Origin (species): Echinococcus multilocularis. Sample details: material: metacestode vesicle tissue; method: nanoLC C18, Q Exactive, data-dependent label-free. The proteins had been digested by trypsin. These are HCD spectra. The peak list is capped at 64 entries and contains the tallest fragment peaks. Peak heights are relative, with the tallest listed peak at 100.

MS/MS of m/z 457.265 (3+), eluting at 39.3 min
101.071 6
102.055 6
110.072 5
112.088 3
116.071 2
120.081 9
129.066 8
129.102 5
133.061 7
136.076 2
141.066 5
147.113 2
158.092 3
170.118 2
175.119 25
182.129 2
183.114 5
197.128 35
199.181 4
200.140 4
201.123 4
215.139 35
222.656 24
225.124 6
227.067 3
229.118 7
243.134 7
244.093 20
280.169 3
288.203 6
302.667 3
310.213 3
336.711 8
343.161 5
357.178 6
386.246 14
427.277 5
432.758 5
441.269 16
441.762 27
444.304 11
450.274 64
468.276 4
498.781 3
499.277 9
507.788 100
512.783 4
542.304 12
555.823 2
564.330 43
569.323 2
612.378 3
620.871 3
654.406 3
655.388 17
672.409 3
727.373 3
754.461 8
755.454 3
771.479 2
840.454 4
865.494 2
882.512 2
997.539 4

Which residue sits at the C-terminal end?
Arginine (R).

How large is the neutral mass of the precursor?
It comes to 1368.773 Da, via (m/z − 1.00728) × 3.

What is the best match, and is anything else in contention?
ELIDQVLDRIR [99%]

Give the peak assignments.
{"101.07": "imm(Q)", "102.06": "a1", "112.09": "imm(R-NH3)", "158.09": "y1-NH3", "175.12": "y1", "201.12": "internal-ID-CO", "215.14": "a2", "222.66": "y3²⁺", "225.12": "b2-H2O", "229.12": "internal-ID", "243.13": "b2", "244.09": "internal-DQ", "280.17": "y4²⁺", "288.20": "y2", "336.71": "y5²⁺", "343.16": "internal-DQV", "357.18": "internal-IDQ", "386.25": "y6²⁺", "427.28": "y3-NH3", "441.27": "y7-H2O²⁺", "441.76": "y7-NH3²⁺", "444.30": "y3", "450.27": "y7²⁺", "498.78": "y8-H2O²⁺", "499.28": "y8-NH3²⁺", "507.79": "y8²⁺", "542.30": "y4-NH3", "564.33": "y9²⁺", "620.87": "y10²⁺", "654.41": "y5-H2O", "655.39": "y5-NH3", "672.41": "y5", "754.46": "y6-NH3", "771.48": "y6", "882.51": "y7-NH3", "997.54": "y8-NH3"}